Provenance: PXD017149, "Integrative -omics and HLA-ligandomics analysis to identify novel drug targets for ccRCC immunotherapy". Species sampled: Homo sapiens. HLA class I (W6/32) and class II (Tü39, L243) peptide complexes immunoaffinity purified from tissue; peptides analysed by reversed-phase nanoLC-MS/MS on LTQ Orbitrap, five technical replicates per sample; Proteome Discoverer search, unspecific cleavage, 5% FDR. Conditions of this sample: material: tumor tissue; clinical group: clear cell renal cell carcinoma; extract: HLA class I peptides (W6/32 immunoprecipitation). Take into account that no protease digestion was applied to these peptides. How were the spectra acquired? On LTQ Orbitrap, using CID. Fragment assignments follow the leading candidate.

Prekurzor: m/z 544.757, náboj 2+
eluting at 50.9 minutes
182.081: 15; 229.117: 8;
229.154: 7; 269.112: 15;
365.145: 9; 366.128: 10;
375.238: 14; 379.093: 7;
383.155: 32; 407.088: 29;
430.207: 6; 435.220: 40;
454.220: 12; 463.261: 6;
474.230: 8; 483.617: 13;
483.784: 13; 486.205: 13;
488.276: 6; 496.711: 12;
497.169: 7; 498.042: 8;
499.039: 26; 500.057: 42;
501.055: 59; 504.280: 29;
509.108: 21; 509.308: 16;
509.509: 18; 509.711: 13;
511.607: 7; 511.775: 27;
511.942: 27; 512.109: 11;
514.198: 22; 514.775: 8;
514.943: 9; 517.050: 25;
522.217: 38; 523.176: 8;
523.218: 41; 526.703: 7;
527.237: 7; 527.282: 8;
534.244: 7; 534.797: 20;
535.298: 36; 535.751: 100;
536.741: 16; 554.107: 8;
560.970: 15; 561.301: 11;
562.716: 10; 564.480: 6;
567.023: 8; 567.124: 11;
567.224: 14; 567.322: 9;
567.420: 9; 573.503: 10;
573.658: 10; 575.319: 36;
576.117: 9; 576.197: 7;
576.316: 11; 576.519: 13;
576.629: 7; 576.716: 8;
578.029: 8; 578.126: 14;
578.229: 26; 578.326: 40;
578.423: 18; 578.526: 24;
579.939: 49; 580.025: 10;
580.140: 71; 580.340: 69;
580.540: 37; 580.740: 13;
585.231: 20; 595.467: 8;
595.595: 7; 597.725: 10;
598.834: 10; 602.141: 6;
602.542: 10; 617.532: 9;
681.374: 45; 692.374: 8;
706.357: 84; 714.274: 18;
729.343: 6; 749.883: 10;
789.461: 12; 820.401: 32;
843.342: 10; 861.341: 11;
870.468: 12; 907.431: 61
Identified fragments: 182.081 [y1] | 269.112 [y2] | 365.145 [y3-H2O] | 366.128 [y3-NH3] | 375.238 [b3] | 383.155 [y3] | 454.220 [b8++] | 497.169 [y4-NH3] | 504.280 [b4] | 514.198 [y4] | 535.751 [precursor-H2O++] | 567.224 [y5-H2O] | 575.319 [b5] | 585.231 [y5] | 706.357 [b6] | 714.274 [y6] | 820.401 [b7] | 861.341 [y7] | 907.431 [b8]
Sequence: KVFEAMNSY
Certainty: 99%
Lower-ranked matches: none in contention
Modified residues: none
Backbone bonds with an ion: 7 of 8
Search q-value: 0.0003
Measured neutral mass: 1087.499 Da